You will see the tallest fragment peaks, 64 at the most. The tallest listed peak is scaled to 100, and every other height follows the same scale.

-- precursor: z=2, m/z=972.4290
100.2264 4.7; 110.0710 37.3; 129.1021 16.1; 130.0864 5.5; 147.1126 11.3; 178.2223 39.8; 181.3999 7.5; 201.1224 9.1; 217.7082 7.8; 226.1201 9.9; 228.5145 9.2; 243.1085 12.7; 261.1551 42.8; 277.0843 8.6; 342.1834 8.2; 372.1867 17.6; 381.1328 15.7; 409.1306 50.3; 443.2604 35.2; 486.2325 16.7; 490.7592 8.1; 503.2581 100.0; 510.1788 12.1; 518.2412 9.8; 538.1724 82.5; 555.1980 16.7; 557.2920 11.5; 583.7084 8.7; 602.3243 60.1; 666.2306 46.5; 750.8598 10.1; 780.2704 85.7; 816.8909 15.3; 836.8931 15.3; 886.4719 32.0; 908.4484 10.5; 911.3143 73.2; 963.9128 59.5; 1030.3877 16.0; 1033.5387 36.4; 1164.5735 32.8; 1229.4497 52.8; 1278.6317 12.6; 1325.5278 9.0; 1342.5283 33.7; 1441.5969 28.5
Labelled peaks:
* 110.0710 = imm H
* 129.1021 = y_1-18
* 130.0864 = y_1-17
* 147.1126 = y_1
* 243.1085 = internal QN
* 261.1551 = y_2
* 372.1867 = y_3-17
* 381.1328 = a_3
* 409.1306 = b_3
* 486.2325 = y_4-17
* 503.2581 = y_4
* 510.1788 = a_4
* 538.1724 = b_4
* 555.1980 = internal C(cam)HEQ
* 602.3243 = y_5
* 666.2306 = b_5
* 780.2704 = b_6
* 836.8931 = y_14(2+)
* 886.4719 = y_8
* 911.3143 = b_7
* 963.9128 = precursor-17(2+)
* 1033.5387 = y_9
* 1164.5735 = y_10
* 1229.4497 = b_10
* 1278.6317 = y_11
* 1342.5283 = b_11
* 1441.5969 = b_12
Peptide: (pyro)-QC(cam)HEQNMFGNIVNQNK 99%
Modified residues: cyclisation to pyroglutamate on the N-terminus and carbamidomethylation on C2
Elemental formula: C80H122N26O27S2
Calculated monoisotopic mass: 1942.8414 Da
Error: +1.0 ppm
Cleavages seen: 12 of 15
Residues the ladder does not order: Q1-C2, G9-N10, N13-Q14

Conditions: The sample: run type: standard; material: synthetic tryptic peptide pool. The peptide ions were fragmented by HCD; the mass spectrometer was Orbitrap Fusion ETD. Sample: chemically synthesised peptides.